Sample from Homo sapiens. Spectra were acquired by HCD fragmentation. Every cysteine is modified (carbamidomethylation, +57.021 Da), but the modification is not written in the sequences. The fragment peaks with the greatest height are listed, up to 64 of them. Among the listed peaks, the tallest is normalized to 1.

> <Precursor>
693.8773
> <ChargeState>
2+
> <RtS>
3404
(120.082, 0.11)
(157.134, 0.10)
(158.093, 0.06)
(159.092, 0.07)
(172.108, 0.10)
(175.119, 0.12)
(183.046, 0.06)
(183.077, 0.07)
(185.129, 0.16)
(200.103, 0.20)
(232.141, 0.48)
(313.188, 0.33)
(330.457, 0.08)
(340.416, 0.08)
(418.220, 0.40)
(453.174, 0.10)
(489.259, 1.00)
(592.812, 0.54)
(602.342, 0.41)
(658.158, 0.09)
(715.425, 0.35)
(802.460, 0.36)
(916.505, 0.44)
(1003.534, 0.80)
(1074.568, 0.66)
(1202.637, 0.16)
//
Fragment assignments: 157.13 a2, 158.09 y1-NH3, 159.09 imm. W, 172.11 int AQ-CO, 175.12 y1, 185.13 b2, 200.10 int AQ, 232.14 y2, 313.19 b3, 418.22 y3, 489.26 y4, 592.81 y11-H2O^2, 602.34 y5, 715.43 y6, 802.46 y7, 916.51 y8, 1003.53 y9, 1074.57 y10, 1202.64 y11
Peptide call: LAQASNSLIAWGR
Confidence: very strong, 99%
Runners-up: nothing close
Modified residues: none | Formula: C61H99N19O18 | Error: -1.1 ppm | Intensity explained: 92% | Organism: Homo sapiens